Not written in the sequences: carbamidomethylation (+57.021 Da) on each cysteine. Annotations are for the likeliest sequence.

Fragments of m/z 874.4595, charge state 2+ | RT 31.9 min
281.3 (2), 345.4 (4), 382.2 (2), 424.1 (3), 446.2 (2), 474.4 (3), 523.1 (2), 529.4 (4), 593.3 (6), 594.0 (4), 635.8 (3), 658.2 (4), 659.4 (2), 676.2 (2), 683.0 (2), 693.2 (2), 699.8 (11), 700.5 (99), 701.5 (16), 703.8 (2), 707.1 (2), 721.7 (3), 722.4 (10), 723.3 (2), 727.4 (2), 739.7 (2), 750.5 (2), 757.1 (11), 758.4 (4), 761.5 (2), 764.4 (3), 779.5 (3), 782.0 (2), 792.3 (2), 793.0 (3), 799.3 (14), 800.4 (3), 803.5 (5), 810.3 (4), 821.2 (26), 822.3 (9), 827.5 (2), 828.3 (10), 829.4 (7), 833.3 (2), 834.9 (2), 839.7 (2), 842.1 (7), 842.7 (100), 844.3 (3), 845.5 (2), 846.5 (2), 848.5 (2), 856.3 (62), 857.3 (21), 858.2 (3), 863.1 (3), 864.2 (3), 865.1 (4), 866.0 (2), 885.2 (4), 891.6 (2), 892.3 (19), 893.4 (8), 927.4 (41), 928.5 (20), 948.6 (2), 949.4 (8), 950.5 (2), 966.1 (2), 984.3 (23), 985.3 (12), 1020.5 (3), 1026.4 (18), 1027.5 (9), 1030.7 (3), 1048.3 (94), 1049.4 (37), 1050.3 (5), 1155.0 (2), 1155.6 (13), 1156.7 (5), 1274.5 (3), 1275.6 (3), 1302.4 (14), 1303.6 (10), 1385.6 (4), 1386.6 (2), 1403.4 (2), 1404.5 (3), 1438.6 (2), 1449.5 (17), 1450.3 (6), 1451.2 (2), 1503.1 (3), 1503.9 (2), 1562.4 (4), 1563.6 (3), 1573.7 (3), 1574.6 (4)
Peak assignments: 474.4 = y4, 700.5 = y6 +PE, 799.3 = y7 +V, 856.3 = y8 +G, 927.4 = y9 +A, 1026.4 = y10 +V, 1155.6 = y11 +E, 1302.4 = y12 +F, 1449.5 = y13 +M(ox), 782.0 = y14++ +I, 446.2 = b4, 593.3 = b5 +F, 722.4 = b6 +E, 821.2 = b7 +V, 892.3 = b8 +A, 949.4 = b9 +G, 1048.3 = b10 +V, 1274.5 = b12 +PE, 1403.4 = b13 +E, 1573.7 = b15 +VA, 281.3 = b3-H2O, 803.5 = b7-H2O, 1385.6 = b13-H2O, 1020.5 = a10, 701.5 = y6 iso1, 723.3 = b6 iso1, 800.4 = y7 iso1, 822.3 = b7 iso1, 857.3 = y8 iso1, 893.4 = b8 iso1, 928.5 = y9 iso1, 950.5 = b9 iso1, 1027.5 = y10 iso1, 1049.4 = b10 iso1, 1156.7 = y11 iso1, 1275.6 = b12 iso1, 1303.6 = y12 iso1, 1450.3 = y13 iso1
Top candidate: GKIM(ox)FEVAGVPEEVAR [0.99]
PTMs: oxidation on M4; Chemical formula: C77H126N20O24S; Calculated mass: 1746.8975 Da; Precursor mass error: +4.0 ppm; Source protein: Large ribosomal subunit protein uL16 (rplP, A0A2T5IP78); Position in protein: 100-115; Protein's organism: Trichococcus patagoniensis; Measured neutral mass: 1746.904 Da; Residues the ladder does not order: G1-K2, P11-E12, V14-A15

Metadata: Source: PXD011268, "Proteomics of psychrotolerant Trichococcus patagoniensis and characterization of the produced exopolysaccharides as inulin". This one is from Trichococcus patagoniensis. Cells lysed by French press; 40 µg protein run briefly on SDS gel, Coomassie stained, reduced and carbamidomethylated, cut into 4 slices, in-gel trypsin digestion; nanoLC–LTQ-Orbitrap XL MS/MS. Sample details: strain: DSM 18806T; material: cells; treatment: growth at 30 °C; extract: French press lysate, in-gel tryptic digest; fraction: gel slice d. Digestion protease: trypsin. The data were collected using CID fragmentation. Expect fragment mass errors of up to 0.5 m/z.